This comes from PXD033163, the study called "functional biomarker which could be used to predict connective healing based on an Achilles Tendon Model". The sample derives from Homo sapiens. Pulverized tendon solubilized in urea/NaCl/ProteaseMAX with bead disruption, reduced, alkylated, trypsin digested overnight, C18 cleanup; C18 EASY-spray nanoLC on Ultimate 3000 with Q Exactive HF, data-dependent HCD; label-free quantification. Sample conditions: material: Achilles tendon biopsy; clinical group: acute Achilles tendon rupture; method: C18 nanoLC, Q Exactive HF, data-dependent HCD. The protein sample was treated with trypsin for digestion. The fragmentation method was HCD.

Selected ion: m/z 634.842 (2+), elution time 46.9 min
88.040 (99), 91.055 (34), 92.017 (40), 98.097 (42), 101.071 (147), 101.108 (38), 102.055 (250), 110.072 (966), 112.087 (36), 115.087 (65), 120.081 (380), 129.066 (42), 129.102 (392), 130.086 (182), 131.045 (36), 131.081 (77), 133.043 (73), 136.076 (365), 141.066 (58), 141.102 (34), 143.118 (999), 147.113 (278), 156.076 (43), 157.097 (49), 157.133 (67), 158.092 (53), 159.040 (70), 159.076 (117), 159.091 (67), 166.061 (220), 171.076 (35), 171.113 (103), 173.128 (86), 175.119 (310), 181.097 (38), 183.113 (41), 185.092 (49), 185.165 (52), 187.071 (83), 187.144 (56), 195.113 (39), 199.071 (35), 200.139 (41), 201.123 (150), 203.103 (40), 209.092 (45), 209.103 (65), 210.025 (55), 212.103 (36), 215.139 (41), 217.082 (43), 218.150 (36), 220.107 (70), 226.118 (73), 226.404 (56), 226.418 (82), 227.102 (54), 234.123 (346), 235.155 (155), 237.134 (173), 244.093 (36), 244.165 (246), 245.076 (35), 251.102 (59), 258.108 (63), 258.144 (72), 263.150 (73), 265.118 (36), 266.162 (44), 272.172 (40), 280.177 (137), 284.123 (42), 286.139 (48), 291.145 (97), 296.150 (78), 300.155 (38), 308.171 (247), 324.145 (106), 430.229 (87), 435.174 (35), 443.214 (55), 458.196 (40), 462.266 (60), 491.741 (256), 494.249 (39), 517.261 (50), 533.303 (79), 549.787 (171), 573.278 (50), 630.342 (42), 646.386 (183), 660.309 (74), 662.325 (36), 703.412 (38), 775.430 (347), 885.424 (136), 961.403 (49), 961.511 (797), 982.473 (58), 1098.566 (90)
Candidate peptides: {"(+57.02)-IHWESASLLR": 0.85}
Chemical formula: C57H89N17O16
Backbone bonds with an ion: 5 of 9
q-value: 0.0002
Protein: Complement C3 (C3, P01024)
Measured neutral mass: 1267.669 Da
Order not shown by the fragments: S5-L9
Identified fragments:
143.118 → a1
110.072 → imm H
961.511 → y8
775.430 → y7
175.119 → y1
102.055 → imm E
308.171 → b2
646.386 → y6
549.787 → y9 2+
171.113 → b1
1098.566 → y9
159.091 → imm W
158.092 → y1-NH3
494.249 → b3
112.087 → imm R-NH3